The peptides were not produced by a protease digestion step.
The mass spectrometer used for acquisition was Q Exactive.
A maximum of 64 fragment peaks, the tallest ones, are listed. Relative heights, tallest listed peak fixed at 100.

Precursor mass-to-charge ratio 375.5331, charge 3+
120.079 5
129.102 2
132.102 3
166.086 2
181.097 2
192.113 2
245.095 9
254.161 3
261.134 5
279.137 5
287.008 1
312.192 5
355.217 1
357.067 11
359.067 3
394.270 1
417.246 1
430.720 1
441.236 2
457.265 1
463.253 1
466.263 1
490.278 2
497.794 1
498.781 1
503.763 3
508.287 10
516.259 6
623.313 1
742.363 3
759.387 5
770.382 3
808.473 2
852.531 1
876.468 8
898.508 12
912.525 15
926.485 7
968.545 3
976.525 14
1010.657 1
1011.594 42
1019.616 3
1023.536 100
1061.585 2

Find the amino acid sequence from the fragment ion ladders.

The precursor at m/z 375.5331 with charge 3+ has a neutral mass of 1123.577 Da.

The y-ion series, read from the C-terminus, with a start of 19.018 (water plus a proton):
y1 166.086: +147.068 = F
y(n) 508.287: +342.201 = a gap, left open
y(n) 623.313: +115.026 = D
y(n) 770.382: +147.069 = F
y(n) 926.485: +156.103 = R
y(n) 1023.536: +97.051 = P
How far from the last y ion to MH+? 101.05 = T

Reading, N- to C-terminus: TPRFD<342.201>F (unresolved stretches are given as masses).

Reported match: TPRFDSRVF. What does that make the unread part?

SRV weighs 342.202, for the gap of 342.201.
Whole peptide: calculated 1123.577 Da, measured 1123.577.

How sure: high
Peaks accounted for:
mz,ion
120.079,imm F
166.086,y1
181.097,b2-H2O
254.161,internal-PR
430.720,b7++
490.278,y4-H2O
503.763,y8-NH3++
508.287,y4
516.259,internal-PRFD
623.313,y5
759.387,internal-PRFDSR
770.382,y6
926.485,y7
1023.536,y8